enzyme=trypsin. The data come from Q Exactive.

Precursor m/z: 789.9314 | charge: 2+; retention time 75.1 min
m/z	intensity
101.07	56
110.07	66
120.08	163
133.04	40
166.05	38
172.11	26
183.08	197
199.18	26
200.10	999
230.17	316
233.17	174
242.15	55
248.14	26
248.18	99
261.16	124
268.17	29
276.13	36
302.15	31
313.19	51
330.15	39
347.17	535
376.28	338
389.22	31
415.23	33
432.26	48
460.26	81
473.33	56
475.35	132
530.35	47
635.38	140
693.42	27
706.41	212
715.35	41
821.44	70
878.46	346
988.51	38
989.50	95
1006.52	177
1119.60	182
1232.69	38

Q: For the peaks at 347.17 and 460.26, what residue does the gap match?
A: Observed difference: 113.09. Matching residue: leucine or isoleucine (L/I). Residue mass: 113.08.

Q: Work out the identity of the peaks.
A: 101.07 (immonium Q), 120.08 (immonium F), 133.04 (immonium C(cam)), 172.11 (a2), 183.08 (b2-NH3), 200.10 (b2), 230.17 (cleaved tag), 233.17 (int. FI-CO), 242.15 (int. LQ), 248.14 (int. QF-CO), 261.16 (int. FI), 276.13 (int. QF), 330.15 (b3-NH3), 347.17 (b3), 376.28 (y1), 389.22 (int. QFI), 432.26 (a4), 460.26 (b4), 475.35 (y2), 635.38 (y3), 706.41 (y4), 821.44 (y5), 878.46 (y6), 988.51 (y7-H2O), 989.50 (y7-NH3), 1006.52 (y7), 1119.60 (y8), 1232.69 (y9)

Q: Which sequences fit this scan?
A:
1) AQFILQGDAC[+57.0215]VK[+229.1629]: very high

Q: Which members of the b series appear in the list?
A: b2, b3 and b4.